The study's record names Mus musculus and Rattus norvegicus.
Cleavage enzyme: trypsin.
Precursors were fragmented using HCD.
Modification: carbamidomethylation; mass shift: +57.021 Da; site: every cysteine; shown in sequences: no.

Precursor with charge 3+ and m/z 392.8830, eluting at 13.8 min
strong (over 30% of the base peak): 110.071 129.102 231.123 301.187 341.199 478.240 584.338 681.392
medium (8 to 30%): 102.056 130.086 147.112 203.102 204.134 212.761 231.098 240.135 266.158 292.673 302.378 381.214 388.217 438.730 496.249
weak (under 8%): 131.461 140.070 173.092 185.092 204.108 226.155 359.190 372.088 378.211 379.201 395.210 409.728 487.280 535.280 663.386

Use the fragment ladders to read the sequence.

Precursor m/z 392.8830 at 3+ works out to 1175.627 Da neutral mass.

y series read C-terminus first; origin at water plus a proton (19.018):
y1 147.112: +128.094 = K
y2 204.134: +57.022 = G
y3 301.187: +97.053 = P
y4 388.217: +87.030 = S
y6 584.338: +196.121 = maybe P + V; order not shown
y7 681.392: +97.054 = P
Subtract the last y ion from the whole peptide (MH+): 495.24 = a gap, not read here

We read the b series from the N-terminus, starting from a proton (1.007):
b2 231.098: +230.091 = maybe E + T, or M + V; order not shown
b3 359.190: +128.092 = K
b4 496.249: +137.059 = H

Partial sequence: {230.091}KHP{196.121}SPGK.

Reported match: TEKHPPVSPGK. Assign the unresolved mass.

TE accounts for the 230.091 gap (calc. 230.090).
PV accounts for the 196.121 gap (calc. 196.121).
Whole peptide: calculated 1175.630 Da, measured 1175.627.

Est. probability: 99%
Fragment annotation:
147.11: y1
204.13: y2
301.19: y3
388.22: y4
584.34: y6
292.67: y6^2
681.39: y7
341.20: y7^2
409.73: y8^2
231.10: b2
359.19: b3
496.25: b4
438.73: b8^2
129.10: y1-H2O
130.09: y1-NH3
663.39: y7-H2O
478.24: b4-H2O
203.10: a2
185.09: internal SP
266.16: internal KH
381.21: internal PPVS
535.28: internal PPVSPG
102.06: imm(E)
110.07: imm(H)
204.11: a2+i